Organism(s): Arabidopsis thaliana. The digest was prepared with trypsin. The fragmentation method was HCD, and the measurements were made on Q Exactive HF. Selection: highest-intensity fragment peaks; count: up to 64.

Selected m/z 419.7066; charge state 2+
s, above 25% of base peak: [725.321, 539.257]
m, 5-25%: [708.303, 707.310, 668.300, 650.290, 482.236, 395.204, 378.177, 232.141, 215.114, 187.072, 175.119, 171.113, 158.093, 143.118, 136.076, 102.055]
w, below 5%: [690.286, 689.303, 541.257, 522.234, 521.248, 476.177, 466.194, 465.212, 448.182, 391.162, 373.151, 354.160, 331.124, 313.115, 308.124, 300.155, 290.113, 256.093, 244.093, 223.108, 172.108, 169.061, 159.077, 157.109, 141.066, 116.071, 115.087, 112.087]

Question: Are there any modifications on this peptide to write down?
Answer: No, none to report.

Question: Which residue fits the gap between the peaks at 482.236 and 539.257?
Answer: Between the peaks lies a gap of 57.021, matching glycine (G), for which the residue mass is 57.021.

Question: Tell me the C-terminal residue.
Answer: Arginine, i.e. R.

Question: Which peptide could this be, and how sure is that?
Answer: IGEGSYGR, very strong, 99%

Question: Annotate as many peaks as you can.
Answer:
* 175.12 = y1
* 232.14 = y2
* 395.20 = y3
* 482.24 = y4
* 539.26 = y5
* 668.30 = y6
* 725.32 = y7
* 171.11 = b2
* 300.16 = b3
* 157.11 = y1-H2O
* 158.09 = y1-NH3
* 215.11 = y2-NH3
* 378.18 = y3-NH3
* 465.21 = y4-NH3
* 521.25 = y5-H2O
* 522.23 = y5-NH3
* 650.29 = y6-H2O
* 707.31 = y7-H2O
* 354.16 = y7-H2O++
* 143.12 = a2
* 159.08 = internal GE-CO
* 169.06 = internal GE-H2O
* 187.07 = internal GE
* 244.09 = internal GEG
* 290.11 = internal GSY-H2O
* 308.12 = internal GSY
* 331.12 = internal GEGS
* 102.06 = Imm-E
* 112.09 = Imm-R-NH3
* 136.08 = Imm-Y

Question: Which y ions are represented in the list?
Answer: y1, y2, y3, y4, y5, y6 and y7.

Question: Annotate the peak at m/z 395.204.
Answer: m/z 395.204 corresponds to y3, i.e. the last 3 residues (YGR), charge 1+.

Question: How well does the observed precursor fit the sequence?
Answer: Calculated m/z: 419.7063; error: +0.7 ppm.

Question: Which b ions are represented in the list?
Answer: b2 and b3.